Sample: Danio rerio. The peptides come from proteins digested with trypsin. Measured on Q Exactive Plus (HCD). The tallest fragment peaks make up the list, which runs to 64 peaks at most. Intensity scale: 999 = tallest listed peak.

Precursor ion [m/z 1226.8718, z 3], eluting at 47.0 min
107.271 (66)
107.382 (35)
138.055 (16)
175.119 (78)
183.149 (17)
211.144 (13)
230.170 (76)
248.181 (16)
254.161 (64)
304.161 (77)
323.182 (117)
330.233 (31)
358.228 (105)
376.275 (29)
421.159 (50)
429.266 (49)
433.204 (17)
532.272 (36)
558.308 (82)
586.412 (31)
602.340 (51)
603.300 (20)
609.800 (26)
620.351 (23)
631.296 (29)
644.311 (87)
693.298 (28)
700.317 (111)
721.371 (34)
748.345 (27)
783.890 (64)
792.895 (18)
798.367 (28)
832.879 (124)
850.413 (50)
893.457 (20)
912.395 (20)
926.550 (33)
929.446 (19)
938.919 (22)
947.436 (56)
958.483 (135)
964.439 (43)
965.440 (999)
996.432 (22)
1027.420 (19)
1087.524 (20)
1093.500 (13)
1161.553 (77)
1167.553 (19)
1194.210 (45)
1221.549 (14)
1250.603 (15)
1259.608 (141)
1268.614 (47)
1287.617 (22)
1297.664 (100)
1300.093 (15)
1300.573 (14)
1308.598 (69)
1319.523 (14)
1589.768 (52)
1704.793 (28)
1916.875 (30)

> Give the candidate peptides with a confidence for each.
(tmt)-QAEYEDPRS(ph)PLS(ph)PDDYEPLEPISEVEER (99%)

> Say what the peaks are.
965.440,b_6
958.483,y_8
832.879,b_12-H3PO4++
358.228,b_1
1297.664,y_11
644.311,b_9-H3PO4++
558.308,b_3
175.119,y_1
304.161,y_2
230.170,whole tag
1308.598,y_22-H3PO4++
254.161,int PR
947.436,b_6-H2O
1589.768,y_13
850.413,b_5
421.159,int PRS(ph)
429.266,b_2
1194.210,precursor-H3PO4+++
532.272,y_4
721.371,b_4
330.233,a_1
1916.875,y_16
631.296,int PRS(ph)PL
798.367,b_11++
693.298,b_9++
1704.793,y_14
748.345,y_6
609.800,b_8++
938.919,b_14-H3PO4++
996.432,b_15-H3PO4++
1287.617,b_9-H3PO4
1087.524,y_9
433.204,y_3
183.149,int PL-CO
211.144,int PL

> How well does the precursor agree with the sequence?
Theoretical m/z = 1226.8707, thus error = +0.9 ppm.

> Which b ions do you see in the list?
b1, b2, b3, b4, b5, b6, b8, b9 and b11.

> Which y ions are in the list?
y1, y2, y3, y4, y6, y8, y9, y11, y13, y14 and y16.